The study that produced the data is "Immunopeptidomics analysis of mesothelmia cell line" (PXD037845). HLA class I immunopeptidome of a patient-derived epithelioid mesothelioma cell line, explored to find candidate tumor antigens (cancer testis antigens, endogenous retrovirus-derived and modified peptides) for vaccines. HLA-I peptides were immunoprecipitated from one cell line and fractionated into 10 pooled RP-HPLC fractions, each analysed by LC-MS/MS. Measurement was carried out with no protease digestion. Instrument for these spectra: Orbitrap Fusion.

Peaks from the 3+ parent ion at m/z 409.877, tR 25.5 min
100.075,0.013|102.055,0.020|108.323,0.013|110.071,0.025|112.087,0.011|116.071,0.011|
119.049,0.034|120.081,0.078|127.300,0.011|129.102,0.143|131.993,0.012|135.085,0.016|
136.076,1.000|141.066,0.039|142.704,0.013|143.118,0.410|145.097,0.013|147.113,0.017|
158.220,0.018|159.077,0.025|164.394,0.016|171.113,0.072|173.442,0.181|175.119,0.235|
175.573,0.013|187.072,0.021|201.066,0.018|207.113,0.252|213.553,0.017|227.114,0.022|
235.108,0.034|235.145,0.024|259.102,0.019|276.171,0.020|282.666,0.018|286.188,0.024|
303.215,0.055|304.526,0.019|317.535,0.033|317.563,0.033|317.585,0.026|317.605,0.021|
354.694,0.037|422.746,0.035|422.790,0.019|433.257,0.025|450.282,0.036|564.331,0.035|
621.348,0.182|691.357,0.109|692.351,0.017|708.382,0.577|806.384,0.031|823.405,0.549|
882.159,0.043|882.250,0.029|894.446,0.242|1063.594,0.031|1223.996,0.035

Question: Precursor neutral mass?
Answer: Result 1226.609 Da; calc: (m/z − 1.00728) × 3.

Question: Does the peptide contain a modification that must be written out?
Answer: None.

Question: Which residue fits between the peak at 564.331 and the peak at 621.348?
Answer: The two peaks differ by 57.017; this matches glycine (G), residue mass 57.021.

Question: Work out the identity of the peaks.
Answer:
  112.09 R-NH3 immonium
  120.08 F immonium
  136.08 Y immonium
  143.12 a2
  159.08 int. AD-CO
  171.11 b2
  175.12 y1
  187.07 int. AD
  207.11 int. YA-CO
  235.11 int. YA
  259.10 int. SGN
  276.17 int. FK
  282.67 y4^2+
  286.19 y2-NH3
  303.22 y2
  354.69 y6^2+
  433.26 y3-NH3
  450.28 y3
  564.33 y4
  621.35 y5
  691.36 y6-NH3
  708.38 y6
  806.38 y7-NH3
  823.41 y7
  894.45 y8

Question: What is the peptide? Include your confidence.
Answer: AVYADSGNFKR (prob. 99%)

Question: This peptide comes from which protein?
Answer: Protein fem-1 homolog C (FEM1C, Q96JP0), residues 346 to 356.